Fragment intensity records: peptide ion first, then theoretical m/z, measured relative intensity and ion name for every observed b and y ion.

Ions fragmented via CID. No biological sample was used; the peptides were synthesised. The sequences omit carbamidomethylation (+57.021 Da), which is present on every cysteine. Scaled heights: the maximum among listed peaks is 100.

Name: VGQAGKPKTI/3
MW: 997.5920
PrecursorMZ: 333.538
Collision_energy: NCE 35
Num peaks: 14
157.10 2 b2
229.65 1 y4²⁺
233.15 2 y2
271.16 1 b6²⁺
285.16 1 b3
322.21 1 y6²⁺
356.19 1 b4
357.73 4 y7²⁺
383.73 4 b8²⁺
413.21 6 b5
421.76 9 y8²⁺
434.26 3 b9²⁺
450.27 100 y9²⁺
458.30 5 y4

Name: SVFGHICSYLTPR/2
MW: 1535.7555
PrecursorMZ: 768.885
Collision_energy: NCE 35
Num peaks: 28
272.17 11 y2
321.17 1 b6²⁺
373.22 13 y3
391.20 1 b4
486.30 8 y4
505.26 1 y8²⁺
528.26 21 b5
573.79 41 y9²⁺
582.78 1 b10²⁺
602.30 27 y10²⁺
633.30 2 b11²⁺
641.34 29 b6
649.37 10 y5
675.83 88 y11²⁺
681.83 2 b12²⁺
725.37 8 y12²⁺
736.40 27 y6
801.37 8 b7
888.40 3 b8
896.43 100 y7
1009.51 66 y8
1051.47 5 b9
1146.57 14 y9
1164.55 19 b10
1203.59 15 y10
1265.60 13 b11
1350.66 4 y11
1362.65 1 b12

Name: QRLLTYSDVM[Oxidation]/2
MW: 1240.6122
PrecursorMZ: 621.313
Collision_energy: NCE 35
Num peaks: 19
265.12 23 y2
285.17 4 b2
380.15 10 y3
398.25 5 b3
431.74 2 b7²⁺
467.18 43 y4
489.26 22 b8²⁺
511.34 49 b4
538.79 17 b9²⁺
557.28 5 y9²⁺
612.38 71 b5
630.24 16 y5
731.29 44 y6
775.45 53 b6
844.38 8 y7
862.48 24 b7
957.46 11 y8
977.51 40 b8
1076.57 100 b9

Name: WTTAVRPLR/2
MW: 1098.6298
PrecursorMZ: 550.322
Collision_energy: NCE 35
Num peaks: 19
175.12 24 y1
271.18 10 y4²⁺
288.13 12 b2
320.72 2 y5²⁺
356.23 8 y6²⁺
385.26 46 y3
389.18 15 b3
406.76 18 y7²⁺
457.28 18 y8²⁺
460.22 4 b4
463.27 2 b8²⁺
541.36 100 y4
559.29 2 b5
640.43 4 y5
711.46 7 y6
715.39 28 b6
812.44 15 b7
913.56 4 y8
925.53 49 b8

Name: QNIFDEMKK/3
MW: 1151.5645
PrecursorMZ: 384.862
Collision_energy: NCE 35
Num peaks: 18
147.11 3 y1
203.63 8 y3²⁺
243.11 3 b2
268.15 17 y4²⁺
275.21 2 y2
325.66 51 y5²⁺
356.19 6 b3
399.20 100 y6²⁺
406.25 4 y3
455.74 36 y7²⁺
503.26 1 b4
503.74 9 b8²⁺
512.76 13 y8²⁺
535.29 4 y4
618.29 4 b5
650.32 4 y5
747.33 1 b6
797.39 1 y6

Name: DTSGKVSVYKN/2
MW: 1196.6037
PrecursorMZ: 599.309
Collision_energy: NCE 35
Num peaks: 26
217.08 7 b2
245.12 4 b5²⁺
261.16 17 y2
338.17 3 b7²⁺
355.20 5 y6²⁺
361.14 3 b4
387.70 3 b8²⁺
419.25 4 y7²⁺
424.22 26 y3
447.76 7 y8²⁺
469.23 7 b9²⁺
489.23 13 b5
491.27 53 y9²⁺
523.29 17 y4
533.28 33 b10²⁺
541.80 74 y10²⁺
588.30 32 b6
610.32 22 y5
675.33 21 b7
709.39 33 y6
774.40 53 b8
837.48 8 y7
894.50 17 y8
937.46 100 b9
981.54 21 y9
1065.56 28 b10

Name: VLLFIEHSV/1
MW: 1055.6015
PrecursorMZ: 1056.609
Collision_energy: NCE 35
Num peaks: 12
326.24 3 b3
342.18 13 y3
471.22 10 y4
473.31 6 b4
584.30 13 y5
586.40 7 b5
715.44 15 b6
731.37 13 y6
844.46 11 y7
852.50 95 b7
939.53 100 b8
957.54 9 y8

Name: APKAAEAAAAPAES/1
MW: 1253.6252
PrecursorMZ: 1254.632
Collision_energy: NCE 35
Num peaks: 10
439.27 3 b5
568.31 4 b6
639.35 8 b7
710.38 14 b8
781.42 23 b9
852.46 100 b10
949.51 2 b11
1020.55 5 b12
1086.54 11 y12
1149.59 24 b13

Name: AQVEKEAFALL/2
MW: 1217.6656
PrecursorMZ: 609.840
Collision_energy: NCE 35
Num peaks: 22
200.10 7 b2
245.19 10 y2
299.17 5 b3
316.22 2 y3
428.21 7 b4
452.23 5 b8²⁺
460.76 2 y8²⁺
463.29 10 y4
487.75 46 b9²⁺
510.29 12 y9²⁺
534.33 7 y5
544.29 100 b10²⁺
556.31 39 b5
574.32 5 y10²⁺
685.35 2 b6
756.39 12 b7
791.47 5 y7
903.46 17 b8
920.51 12 y8
974.49 49 b9
1019.58 15 y9
1087.58 5 b10

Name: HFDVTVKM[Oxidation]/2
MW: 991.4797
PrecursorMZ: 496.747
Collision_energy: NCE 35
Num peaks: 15
166.05 67 y1
285.13 47 b2
294.15 81 y2
297.17 5 y5²⁺
350.18 5 b6²⁺
393.22 14 y3
400.16 30 b3
414.22 16 b7²⁺
428.22 9 y7²⁺
593.33 21 y5
600.28 19 b5
699.35 84 b6
708.36 67 y6
827.44 100 b7
855.43 33 y7

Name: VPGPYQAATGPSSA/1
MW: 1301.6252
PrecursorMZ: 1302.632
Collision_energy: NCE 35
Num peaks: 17
514.27 1 b5
519.24 3 y6
590.28 4 y7
642.32 17 b6
661.32 5 y8
713.36 40 b7
784.40 68 b8
789.37 12 y9
885.45 31 b9
942.47 59 b10
952.44 2 y10
1039.52 4 b11
1049.49 16 y11
1106.51 100 y12
1126.55 11 b12
1203.56 58 y13
1213.58 32 b13

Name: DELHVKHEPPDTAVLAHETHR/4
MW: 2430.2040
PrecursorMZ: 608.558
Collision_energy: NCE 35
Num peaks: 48
245.08 4 b2
312.18 1 y2
340.17 6 y5²⁺
375.69 4 y6²⁺
394.87 1 b10³⁺
413.23 6 y3
432.23 2 y7²⁺
433.21 1 b11³⁺
449.57 8 y12³⁺
466.89 2 b12³⁺
481.76 96 y8²⁺
495.22 40 b4
517.28 2 y9²⁺
523.59 1 b14³⁺
524.93 1 y14³⁺
542.27 9 y4
543.27 14 b9²⁺
561.29 2 b15³⁺
567.80 8 y10²⁺
570.62 14 y15³⁺
584.97 6 b16³⁺
591.80 7 b10²⁺
594.29 14 b5
613.32 1 y16³⁺
625.32 4 y11²⁺
630.65 3 b17³⁺
646.34 7 y17³⁺
649.31 4 b11²⁺
673.84 34 y12²⁺
679.33 10 y5
692.02 22 y18³⁺
699.84 2 b12²⁺
707.35 2 b19³⁺
722.38 100 b6
729.72 13 y19³⁺
735.35 7 b13²⁺
750.36 6 y6
753.04 6 b20³⁺
772.73 1 y20³⁺
784.89 11 b14²⁺
786.89 5 y14²⁺
841.43 10 b15²⁺
855.42 5 y15²⁺
863.45 3 y7
876.95 9 b16²⁺
919.47 2 y16²⁺
962.52 1 y8
988.48 20 b8

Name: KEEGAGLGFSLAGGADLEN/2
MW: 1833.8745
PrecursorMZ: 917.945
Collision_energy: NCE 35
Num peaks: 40
258.14 1 b2
375.19 4 y3
387.19 4 b3
444.21 2 b4
488.74 2 b10²⁺
490.21 5 y4
515.25 15 b5
545.28 2 b11²⁺
561.25 3 y5
572.27 8 b6
609.31 2 b13²⁺
618.27 6 y6
637.82 3 b14²⁺
673.34 4 b15²⁺
675.29 42 y7
685.35 51 b7
730.85 18 b16²⁺
742.37 15 b8
746.33 42 y8
787.40 25 b17²⁺
851.92 94 b18²⁺
859.42 24 y9
889.44 67 b9
946.45 28 y10
976.47 21 b10
1089.56 66 b11
1093.52 12 y11
1150.54 38 y12
1160.59 100 b12
1217.62 23 b13
1263.62 8 y13
1274.64 11 b14
1320.64 16 y14
1345.67 27 b15
1391.68 2 y15
1448.70 6 y16
1460.70 16 b16
1573.79 22 b17
1577.74 4 y17
1702.83 1 b18